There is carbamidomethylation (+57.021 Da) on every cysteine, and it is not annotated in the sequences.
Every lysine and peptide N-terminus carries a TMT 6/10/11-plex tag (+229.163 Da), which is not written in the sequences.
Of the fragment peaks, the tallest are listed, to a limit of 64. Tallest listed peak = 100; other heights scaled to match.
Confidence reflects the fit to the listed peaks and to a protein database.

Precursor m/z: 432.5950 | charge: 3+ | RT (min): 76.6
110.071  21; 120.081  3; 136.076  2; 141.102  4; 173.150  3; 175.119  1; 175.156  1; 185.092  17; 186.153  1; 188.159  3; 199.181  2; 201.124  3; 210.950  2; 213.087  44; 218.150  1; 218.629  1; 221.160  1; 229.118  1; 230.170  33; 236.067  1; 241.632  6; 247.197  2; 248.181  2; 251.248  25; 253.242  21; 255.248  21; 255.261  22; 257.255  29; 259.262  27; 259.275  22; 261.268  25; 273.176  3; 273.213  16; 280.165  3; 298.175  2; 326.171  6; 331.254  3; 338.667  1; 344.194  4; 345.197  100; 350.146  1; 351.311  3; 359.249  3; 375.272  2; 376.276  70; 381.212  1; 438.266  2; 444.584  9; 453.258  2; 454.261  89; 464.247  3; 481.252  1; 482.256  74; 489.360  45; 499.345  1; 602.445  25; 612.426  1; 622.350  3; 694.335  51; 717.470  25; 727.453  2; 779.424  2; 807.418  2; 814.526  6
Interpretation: DHPDLIK
Conf.: 0.99
Mods: only the fixed ones; Chemical formula: C53[13C]8H100N12[15N]2O16; Error: -1.5 ppm; Intensity explained: 69%; Bond coverage: 6 of 6; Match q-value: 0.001; Protein: Proprotein convertase subtilisin/kexin type 5 (MGAL_10B076407, A0A8B6DSJ3); Measured neutral mass: 1294.763 Da; Order taken from the database: none
What each peak is: 376.28 y1 +K; 489.36 y2 +I; 602.45 y3 +L; 717.47 y4 +D; 814.53 y5 +P; 345.20 b1 +D; 482.26 b2 +H; 241.63 b2 2+; 694.34 b4 +PD; 807.42 b5 +L; 359.25 y1-NH3; 464.25 b2-H2O; 338.67 b4-H2O 2+; 454.26 a2; 779.42 a5; 185.09 PD-CO internal; 201.12 DL-CO internal; 213.09 PD internal; 229.12 DL internal; 326.17 PDL internal; 350.15 HPD internal; 110.07 imm. H; 230.17 cleaved tag

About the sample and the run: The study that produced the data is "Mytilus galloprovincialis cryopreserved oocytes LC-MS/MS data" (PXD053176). The sample is from Mytilus galloprovincialis. Conditions of this sample: material: oocytes; multiplexed conditions: seawater control, DMSO 1.5 M, ethylene glycol 1.5 M, each cryoprotectant with flash freezing or monitored slow freezing; fraction: 3. Protease for the digest: trypsin. Tandem mass spectra were obtained on LTQ Orbitrap Elite.